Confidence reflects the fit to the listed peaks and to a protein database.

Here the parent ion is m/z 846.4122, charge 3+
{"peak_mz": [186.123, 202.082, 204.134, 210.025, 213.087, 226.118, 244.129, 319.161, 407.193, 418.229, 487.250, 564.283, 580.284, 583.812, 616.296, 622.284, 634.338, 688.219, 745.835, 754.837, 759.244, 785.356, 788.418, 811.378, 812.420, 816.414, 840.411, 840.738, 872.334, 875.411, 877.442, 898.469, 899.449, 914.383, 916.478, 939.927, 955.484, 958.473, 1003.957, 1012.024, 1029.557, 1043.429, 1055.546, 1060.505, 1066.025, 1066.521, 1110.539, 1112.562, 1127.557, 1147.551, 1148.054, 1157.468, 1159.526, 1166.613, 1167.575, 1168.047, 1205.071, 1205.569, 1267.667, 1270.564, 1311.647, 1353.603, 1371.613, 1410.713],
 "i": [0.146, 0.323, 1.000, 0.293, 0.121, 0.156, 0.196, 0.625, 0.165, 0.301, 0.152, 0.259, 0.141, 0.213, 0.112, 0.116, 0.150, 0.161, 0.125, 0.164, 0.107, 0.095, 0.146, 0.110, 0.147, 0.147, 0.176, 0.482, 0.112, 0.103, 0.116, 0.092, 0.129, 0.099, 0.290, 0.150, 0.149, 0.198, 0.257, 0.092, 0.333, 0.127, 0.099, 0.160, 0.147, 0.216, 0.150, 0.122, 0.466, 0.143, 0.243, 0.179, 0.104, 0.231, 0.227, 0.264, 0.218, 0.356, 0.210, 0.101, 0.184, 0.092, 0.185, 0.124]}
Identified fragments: 204.134 y_2; 319.161 y_3; 418.229 y_4; 788.418 y_7; 916.478 y_8; 1029.557 y_9; 1166.613 y_10; 583.812 y_10 2+; 1267.667 y_11; 634.338 y_11 2+; 812.420 y_14 2+; 958.473 y_16 2+; 1066.025 y_18 2+; 1147.551 y_19 2+; 1205.071 y_20 2+; 244.129 b_2; 407.193 b_3; 622.284 b_5; 785.356 b_6; 914.383 b_7; 1043.429 b_8; 1157.468 b_9; 1270.564 b_10; 1371.613 b_11; 754.837 b_12 2+; 811.378 b_13 2+; 875.411 b_14 2+; 939.927 b_15 2+; 1003.957 b_16 2+; 1060.505 b_17 2+; 186.123 y_2-H2O; 898.469 y_8-H2O; 899.449 y_8-NH3; 226.118 b_2-H2O; 1353.603 b_11-H2O; 745.835 b_12-H2O 2+; 840.411 p-H2O 3+; 840.738 p-NH3 3+; 1066.521 y_18 2+ 13C; 1148.054 y_19 2+ 13C; 1205.569 y_20 2+ 13C
Match: KDYSQYEENITHLQEQIVDGK - 99%
Modified residues: none | Formula: C110H169N29O40 | Bond coverage: 18 of 20 | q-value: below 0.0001 | Species: Homo sapiens | Observed mass: 2536.215 Da

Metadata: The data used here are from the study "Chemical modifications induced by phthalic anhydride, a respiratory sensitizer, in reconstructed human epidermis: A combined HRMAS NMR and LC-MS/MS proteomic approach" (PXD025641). Species sampled: Homo sapiens. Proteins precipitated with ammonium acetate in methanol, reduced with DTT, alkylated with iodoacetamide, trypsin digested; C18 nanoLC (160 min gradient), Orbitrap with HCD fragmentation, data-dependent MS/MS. Recorded for this sample: material: reconstructed human epidermis. The protease used was trypsin. The experiment used Q Exactive HF as its mass spectrometer.